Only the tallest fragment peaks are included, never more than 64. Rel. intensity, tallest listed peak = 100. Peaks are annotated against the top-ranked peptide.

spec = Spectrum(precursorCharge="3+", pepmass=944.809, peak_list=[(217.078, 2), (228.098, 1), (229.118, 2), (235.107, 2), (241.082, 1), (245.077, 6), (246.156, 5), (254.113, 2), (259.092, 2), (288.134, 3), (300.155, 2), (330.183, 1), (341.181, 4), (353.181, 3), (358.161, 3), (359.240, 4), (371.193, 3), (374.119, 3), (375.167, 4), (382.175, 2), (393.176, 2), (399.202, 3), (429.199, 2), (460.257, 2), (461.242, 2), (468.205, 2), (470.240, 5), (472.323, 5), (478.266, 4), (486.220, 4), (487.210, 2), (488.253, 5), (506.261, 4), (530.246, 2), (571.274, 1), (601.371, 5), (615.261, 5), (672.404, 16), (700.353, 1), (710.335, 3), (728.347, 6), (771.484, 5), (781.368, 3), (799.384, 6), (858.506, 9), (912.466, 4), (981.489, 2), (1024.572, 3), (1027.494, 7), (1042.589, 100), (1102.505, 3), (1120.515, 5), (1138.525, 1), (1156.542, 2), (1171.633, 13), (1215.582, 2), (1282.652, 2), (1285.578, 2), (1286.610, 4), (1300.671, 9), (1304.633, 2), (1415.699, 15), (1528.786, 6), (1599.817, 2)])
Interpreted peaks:
| m/z | ion |
|---|---|
| 246.156 | y(2) +AR |
| 359.240 | y(3) +L |
| 472.323 | y(4) +L |
| 601.371 | y(5) +E |
| 672.404 | y(6) +A |
| 858.506 | y(8) +SV |
| 1042.589 | y(10) +PS |
| 1171.633 | y(11) +E |
| 1300.671 | y(12) +E |
| 1415.699 | y(13) +D |
| 1528.786 | y(14) +L |
| 1599.817 | y(15) +A |
| 235.107 | b(2) +FS |
| 393.176 | b(4) +AS |
| 506.261 | b(5) +L |
| 1120.515 | b(11) |
| 1304.633 | b(13) +LA |
| 1024.572 | y(10)-H2O |
| 1282.652 | y(12)-H2O |
| 912.466 | y(17)-H2O++ |
| 288.134 | b(3)-H2O |
| 375.167 | b(4)-H2O |
| 488.253 | b(5)-H2O |
| 1102.505 | b(11)-H2O |
| 1215.582 | b(12)-H2O |
| 478.266 | a(5) |
| 229.118 | internal-LD |
| 241.082 | internal-EE-H2O |
| 245.077 | internal-DE |
| 259.092 | internal-EE |
| 300.155 | internal-ALD |
| 358.161 | internal-DEL |
| 371.193 | internal-PTAT |
| 374.119 | internal-DEE |
| 429.199 | internal-DELA |
| 486.220 | internal-PTATD |
| 571.274 | internal-PSSVAE |
| 615.261 | internal-PTATDE |
Proposed sequence: FSASLPTATDELALDEEPSSVAELLAR (0.99)
Modified residues: none; Chemical formula: C123H198N30O46; Theoretical neutral mass: 2831.4076 Da; Explained intensity: 78%; Bonds covered: 16 of 26; Residues whose order the peaks leave open: F1-S2, A3-S4, P6-E11, P18-S19, S20-V21, A26-R27

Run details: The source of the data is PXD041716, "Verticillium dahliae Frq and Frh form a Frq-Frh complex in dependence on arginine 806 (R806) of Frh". Derived from Verticillium dahliae JR2. The sample: strain: JR2; material: mycelium; medium: simulated xylem medium; time: 2 days; extract: GFP pull-down eluate. The protease used was trypsin. Note that the instrument was Q Exactive HF. Fragments with a clear isotope pattern were recalculated as singly charged ions.